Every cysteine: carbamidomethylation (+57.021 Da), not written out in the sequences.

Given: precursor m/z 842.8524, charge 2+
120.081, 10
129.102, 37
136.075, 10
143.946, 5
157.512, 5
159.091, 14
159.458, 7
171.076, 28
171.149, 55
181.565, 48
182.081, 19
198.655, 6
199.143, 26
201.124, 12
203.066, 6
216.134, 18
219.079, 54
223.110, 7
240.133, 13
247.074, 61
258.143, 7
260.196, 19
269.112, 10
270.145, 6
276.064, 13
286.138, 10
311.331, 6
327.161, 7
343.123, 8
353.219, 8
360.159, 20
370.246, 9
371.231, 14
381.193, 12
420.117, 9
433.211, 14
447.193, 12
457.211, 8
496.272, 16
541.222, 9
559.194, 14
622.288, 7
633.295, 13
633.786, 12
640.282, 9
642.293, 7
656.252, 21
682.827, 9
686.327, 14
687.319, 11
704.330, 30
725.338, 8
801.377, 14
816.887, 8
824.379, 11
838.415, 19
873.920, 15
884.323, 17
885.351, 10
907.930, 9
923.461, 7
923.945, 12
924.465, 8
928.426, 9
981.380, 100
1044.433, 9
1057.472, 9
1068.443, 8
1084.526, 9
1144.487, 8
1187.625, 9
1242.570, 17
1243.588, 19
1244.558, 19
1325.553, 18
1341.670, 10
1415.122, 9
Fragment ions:
y1 +Y	182.081
y2 +S	269.112
y7	884.323
y8 +P	981.380
y11 +SKE	1325.553
b2 +DM	247.074
b3 +L	360.159
b4 +S	447.193
b6 +KE	704.330
b7 +P	801.377
b9 +PW	1084.526
b10 +C	1244.558
b6-H2O	686.327
a2	219.079
PPW internal	381.193
CDGS internal	420.117
PPWC internal	541.222
PWCD internal	559.194
PPWCD internal	656.252
Y immonium	136.075
W immonium	159.091
Best hit: DMLSKEPPWCDGSY
Conf.: high
Chemical formula: C73H105N17O25S2; Monoisotopic mass: 1683.6909 Da; Error: -0.4 ppm; Bond coverage: 9 of 13; Protein's organism: Homo sapiens; Order taken from the database: D1-M2, K5-E6, P8-W9, D11-G12

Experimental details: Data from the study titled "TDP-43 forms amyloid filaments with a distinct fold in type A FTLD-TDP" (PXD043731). The sample derives from Homo sapiens. enzyme=chymotrypsin. Instrument: Orbitrap Eclipse, HCD.